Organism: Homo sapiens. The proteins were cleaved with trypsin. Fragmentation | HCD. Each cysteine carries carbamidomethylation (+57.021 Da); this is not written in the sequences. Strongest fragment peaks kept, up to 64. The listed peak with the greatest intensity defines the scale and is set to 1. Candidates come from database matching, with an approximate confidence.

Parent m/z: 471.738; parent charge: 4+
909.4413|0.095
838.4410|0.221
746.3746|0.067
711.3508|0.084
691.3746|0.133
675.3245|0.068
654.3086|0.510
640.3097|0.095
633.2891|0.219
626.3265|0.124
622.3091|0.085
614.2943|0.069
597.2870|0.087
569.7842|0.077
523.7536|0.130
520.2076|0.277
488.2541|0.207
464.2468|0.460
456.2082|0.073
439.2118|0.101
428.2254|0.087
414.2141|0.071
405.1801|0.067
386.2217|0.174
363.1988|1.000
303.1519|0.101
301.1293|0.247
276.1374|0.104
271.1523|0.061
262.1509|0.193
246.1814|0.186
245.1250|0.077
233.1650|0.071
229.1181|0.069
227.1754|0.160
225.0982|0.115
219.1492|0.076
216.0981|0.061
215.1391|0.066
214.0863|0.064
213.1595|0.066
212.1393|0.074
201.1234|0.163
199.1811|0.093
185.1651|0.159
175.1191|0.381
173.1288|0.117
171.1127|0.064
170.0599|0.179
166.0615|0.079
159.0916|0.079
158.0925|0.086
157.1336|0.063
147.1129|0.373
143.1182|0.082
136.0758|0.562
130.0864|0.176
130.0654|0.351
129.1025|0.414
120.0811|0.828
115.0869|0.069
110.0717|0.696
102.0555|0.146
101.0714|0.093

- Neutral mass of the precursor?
  Computed: 1882.923 Da. Method: (m/z − 1.00728) × 4.

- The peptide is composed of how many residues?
  15 residues in total.

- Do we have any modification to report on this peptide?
  Yes, it is modified: oxidation on M1.

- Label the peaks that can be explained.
  102.06 -> imm(E) | 110.07 -> imm(H) | 120.08 -> imm(F) | 136.08 -> imm(Y) | 158.09 -> y1-NH3 | 175.12 -> y1 | 199.18 -> int(IL-CO) | 201.12 -> int(DI-CO) | 212.14 -> b2-CH4SO | 215.14 -> int(LT) | 227.18 -> int(IL) | 229.12 -> int(DI) | 245.13 -> y2-NH3 | 262.15 -> y2 | 276.14 -> b2 | 301.13 -> int(YH) | 363.20 -> y3 | 405.18 -> b3 | 414.21 -> int(LYH) | 456.21 -> b4-CH4SO | 464.25 -> y4 | 488.25 -> y8++ | 520.21 -> b4 | 523.75 -> b8++ | 569.78 -> y9++ | 597.29 -> b9++ | 626.33 -> y10++ | 633.29 -> b5 | 654.31 -> b10++ | 691.37 -> y6 | 746.37 -> b6 | 838.44 -> y7 | 909.44 -> b7

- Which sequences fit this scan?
  M[+15.9949]KEDILYHFNLTTSR
ID confidence: confident, 99%